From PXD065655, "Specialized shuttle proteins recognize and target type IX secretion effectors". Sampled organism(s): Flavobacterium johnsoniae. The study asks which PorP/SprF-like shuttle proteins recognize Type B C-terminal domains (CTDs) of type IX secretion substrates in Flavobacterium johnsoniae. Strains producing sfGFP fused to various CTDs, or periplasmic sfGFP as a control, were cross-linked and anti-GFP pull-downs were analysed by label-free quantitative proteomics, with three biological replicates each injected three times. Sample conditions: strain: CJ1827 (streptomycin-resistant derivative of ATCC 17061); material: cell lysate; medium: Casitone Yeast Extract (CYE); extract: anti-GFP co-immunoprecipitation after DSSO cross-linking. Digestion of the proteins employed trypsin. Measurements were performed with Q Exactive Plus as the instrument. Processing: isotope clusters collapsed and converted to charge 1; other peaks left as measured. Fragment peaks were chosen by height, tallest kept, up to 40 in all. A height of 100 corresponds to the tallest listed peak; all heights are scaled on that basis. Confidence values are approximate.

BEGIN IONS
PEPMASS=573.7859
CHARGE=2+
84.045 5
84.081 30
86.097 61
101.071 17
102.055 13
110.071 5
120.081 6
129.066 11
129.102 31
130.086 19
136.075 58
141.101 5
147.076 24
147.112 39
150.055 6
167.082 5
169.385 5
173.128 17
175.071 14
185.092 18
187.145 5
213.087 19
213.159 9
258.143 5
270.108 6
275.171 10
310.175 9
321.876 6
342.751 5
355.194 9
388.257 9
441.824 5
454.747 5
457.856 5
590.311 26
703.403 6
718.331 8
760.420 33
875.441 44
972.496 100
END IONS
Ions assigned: 147.112 = y1 | 275.171 = y2 | 388.257 = y3 | 590.311 = y5 | 703.403 = y6 | 760.420 = y7 | 875.441 = y8 | 972.496 = y9 | 175.071 = b2 | 129.102 = y1-H2O | 130.086 = y1-NH3 | 258.143 = y2-NH3 | 147.076 = a2 | 167.082 = internal SP-H2O | 185.092 = internal SP | 213.087 = internal PD | 270.108 = internal PDG | 84.045 = Q-NH3 immonium | 84.081 = K-NH3 immonium | 86.097 = L/I immonium | 101.071 = Q immonium
Best candidate: SSPDGLSDIQK
Probability correct: 0.99
Also possible: none found
Chemical formula: C47H79N13O20 | Precursor error: +0.7 ppm | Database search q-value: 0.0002